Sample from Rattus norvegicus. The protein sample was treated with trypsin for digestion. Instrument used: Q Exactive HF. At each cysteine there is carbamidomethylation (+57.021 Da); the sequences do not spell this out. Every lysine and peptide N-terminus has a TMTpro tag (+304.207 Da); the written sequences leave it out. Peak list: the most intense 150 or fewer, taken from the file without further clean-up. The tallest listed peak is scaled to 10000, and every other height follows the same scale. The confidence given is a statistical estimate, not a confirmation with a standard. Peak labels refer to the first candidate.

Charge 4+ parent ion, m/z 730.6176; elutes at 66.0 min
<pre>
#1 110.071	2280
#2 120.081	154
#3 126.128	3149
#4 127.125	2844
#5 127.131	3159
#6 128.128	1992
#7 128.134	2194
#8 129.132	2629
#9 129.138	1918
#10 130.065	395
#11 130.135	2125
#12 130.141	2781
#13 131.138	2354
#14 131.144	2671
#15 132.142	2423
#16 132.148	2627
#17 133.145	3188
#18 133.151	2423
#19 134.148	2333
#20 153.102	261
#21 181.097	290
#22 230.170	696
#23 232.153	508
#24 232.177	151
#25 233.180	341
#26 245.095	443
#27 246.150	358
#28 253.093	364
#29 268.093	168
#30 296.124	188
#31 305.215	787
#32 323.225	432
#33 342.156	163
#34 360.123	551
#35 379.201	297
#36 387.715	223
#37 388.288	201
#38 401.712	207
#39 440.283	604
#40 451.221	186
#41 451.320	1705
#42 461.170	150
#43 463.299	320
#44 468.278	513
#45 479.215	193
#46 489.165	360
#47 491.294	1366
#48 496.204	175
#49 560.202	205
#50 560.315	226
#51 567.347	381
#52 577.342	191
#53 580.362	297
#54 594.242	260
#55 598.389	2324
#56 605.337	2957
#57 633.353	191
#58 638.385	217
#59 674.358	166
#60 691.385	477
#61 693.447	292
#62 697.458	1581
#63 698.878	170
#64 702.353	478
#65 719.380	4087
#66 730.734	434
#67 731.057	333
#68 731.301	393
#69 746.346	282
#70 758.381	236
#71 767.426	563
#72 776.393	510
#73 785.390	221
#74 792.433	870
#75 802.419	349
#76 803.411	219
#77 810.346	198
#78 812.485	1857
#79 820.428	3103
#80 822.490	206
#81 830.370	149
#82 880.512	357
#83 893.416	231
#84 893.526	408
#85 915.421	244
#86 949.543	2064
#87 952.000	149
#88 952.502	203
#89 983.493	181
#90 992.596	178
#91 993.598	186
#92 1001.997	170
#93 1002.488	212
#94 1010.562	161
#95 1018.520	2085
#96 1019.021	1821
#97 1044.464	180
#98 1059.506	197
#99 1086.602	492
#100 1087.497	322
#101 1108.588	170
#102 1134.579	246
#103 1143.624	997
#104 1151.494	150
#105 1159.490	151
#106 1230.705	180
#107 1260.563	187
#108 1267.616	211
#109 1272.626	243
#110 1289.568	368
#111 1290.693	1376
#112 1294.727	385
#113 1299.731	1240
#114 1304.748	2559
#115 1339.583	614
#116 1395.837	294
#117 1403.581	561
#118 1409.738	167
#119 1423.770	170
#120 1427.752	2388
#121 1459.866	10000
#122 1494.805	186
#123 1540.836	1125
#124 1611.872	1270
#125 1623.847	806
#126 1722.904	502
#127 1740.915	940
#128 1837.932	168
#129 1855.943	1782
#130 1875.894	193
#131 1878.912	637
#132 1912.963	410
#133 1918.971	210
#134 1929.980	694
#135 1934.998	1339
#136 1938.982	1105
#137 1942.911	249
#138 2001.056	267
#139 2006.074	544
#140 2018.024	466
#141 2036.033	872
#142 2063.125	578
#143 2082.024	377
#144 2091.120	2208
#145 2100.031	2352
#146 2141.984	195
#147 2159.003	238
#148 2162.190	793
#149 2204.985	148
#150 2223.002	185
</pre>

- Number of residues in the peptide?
  Length: 19 residues.

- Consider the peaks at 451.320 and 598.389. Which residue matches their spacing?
  The gap amounts to 147.069; the matching residue is phenylalanine (F) at residue mass 147.068.

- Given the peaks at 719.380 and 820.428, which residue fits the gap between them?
  The peaks are 101.048 apart, matching threonine (T) with residue mass 101.048.

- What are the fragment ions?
  y1 +K at 451.320 | y2 +F at 598.389 | y3 +V at 697.458 | y4 +D at 812.485 | y5 +H at 949.543 | y6 +H at 1086.602 | y7 +G at 1143.624 | y8 +F at 1290.693 | y9 +H at 1427.752 | y10 +L at 1540.836 | y11 +A at 1611.872 | y12 +E at 1740.915 | y13 +D at 1855.943 | y14 2+ +M(ox) at 1001.997 | y15 +P at 2100.031 | b1 +W at 491.294 | b2 +N at 605.337 | b3 +N at 719.380 | b4 +T at 820.428 | b16 at 2223.002 | y9-H2O at 1409.738 | y12-H2O at 1722.904 | y13-H2O at 1837.932 | y14-CH4SO at 1938.982 | y15-CH4SO at 2036.033 | y15-H2O at 2082.024 | b3-NH3 at 702.353 | b4-H2O at 802.419 | b16-CH4SO at 2159.003 | b16-H2O at 2204.985 | a1 at 463.299 | a2 at 577.342 | a3 at 691.385 | a4 at 792.433 | PM(ox) internal at 245.095 | HD internal at 253.093 | HFG internal at 342.156 | PM(ox)D internal at 360.123 | TPM(ox)D internal at 461.170 | HFGH internal at 479.215 | PM(ox)DE internal at 489.165 | PM(ox)DEA internal at 560.202 | immonium H at 110.071 | immonium F at 120.081 | intact tag at 305.215 | tag reporter at 126.128 | tag reporter at 127.125 | tag reporter at 127.131 | tag reporter at 128.128 | tag reporter at 128.134 | tag reporter at 129.132 | tag reporter at 129.138 | tag reporter at 130.135 | tag reporter at 130.141 | tag reporter at 131.138 | tag reporter at 131.144 | tag reporter at 132.142 | tag reporter at 132.148 | tag reporter at 133.145 | tag reporter at 133.151 | tag reporter at 134.148

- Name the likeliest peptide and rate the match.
  * WNNTPM(ox)DEALHFGHHDVFK (confidence 0.99)

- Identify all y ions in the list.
  y1, y2, y3, y4, y5, y6, y7, y8, y9, y10, y11, y12, y13, y14 and y15.

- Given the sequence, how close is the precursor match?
  A theoretical m/z of 730.6178 puts the error at -0.2 ppm.

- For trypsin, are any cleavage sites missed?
  It has none.